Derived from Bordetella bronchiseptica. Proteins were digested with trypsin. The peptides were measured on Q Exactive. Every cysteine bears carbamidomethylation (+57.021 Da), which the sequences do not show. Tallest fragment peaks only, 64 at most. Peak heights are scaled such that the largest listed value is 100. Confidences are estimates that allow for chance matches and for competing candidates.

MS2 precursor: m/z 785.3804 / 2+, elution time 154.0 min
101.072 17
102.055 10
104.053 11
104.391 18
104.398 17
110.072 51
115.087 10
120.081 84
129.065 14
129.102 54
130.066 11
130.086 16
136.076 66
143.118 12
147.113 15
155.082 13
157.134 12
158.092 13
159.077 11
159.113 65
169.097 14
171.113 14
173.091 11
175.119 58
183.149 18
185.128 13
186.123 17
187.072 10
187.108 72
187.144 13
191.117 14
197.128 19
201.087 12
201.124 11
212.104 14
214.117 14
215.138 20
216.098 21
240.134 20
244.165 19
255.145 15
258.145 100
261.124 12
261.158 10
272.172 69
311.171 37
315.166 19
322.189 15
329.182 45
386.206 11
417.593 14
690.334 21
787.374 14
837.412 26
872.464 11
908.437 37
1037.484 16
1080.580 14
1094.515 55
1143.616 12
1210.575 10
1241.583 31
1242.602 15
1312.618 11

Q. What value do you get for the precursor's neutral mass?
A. Using (m/z − 1.00728) × 2, the mass is 1568.746 Da.

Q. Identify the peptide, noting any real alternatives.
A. SVAAFGEAFTTSEPR (confidence 0.99)

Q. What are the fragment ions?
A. 175.119 (y1+); 272.172 (y2+); 837.412 (y7+); 1037.484 (y9+); 1094.515 (y10+); 1241.583 (y11+); 1312.618 (y12+); 187.108 (b2+); 258.145 (b3+); 329.182 (b4+); 158.092 (y1-NH3+); 255.145 (y2-NH3+); 169.097 (b2-H2O+); 240.134 (b3-H2O+); 311.171 (b4-H2O+); 159.113 (a2+); 143.118 (internal VA-CO); 159.077 (internal GE-CO); 171.113 (internal VA); 173.091 (internal EA-CO); 187.072 (internal GE); 201.087 (internal EA); 102.055 (immonium E); 120.081 (immonium F)

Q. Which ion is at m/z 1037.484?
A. m/z 1037.484 is labelled y9+, which refers to the last 9 residues (EAFTTSEPR), charge 1+.

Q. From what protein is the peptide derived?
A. Enoyl-CoA hydratase/isomerase family protein (L490_0847, A0ABR4RGU0), residues 234 to 248.

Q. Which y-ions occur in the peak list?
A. y1, y2, y7, y9, y10, y11 and y12.

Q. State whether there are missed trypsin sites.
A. There are none.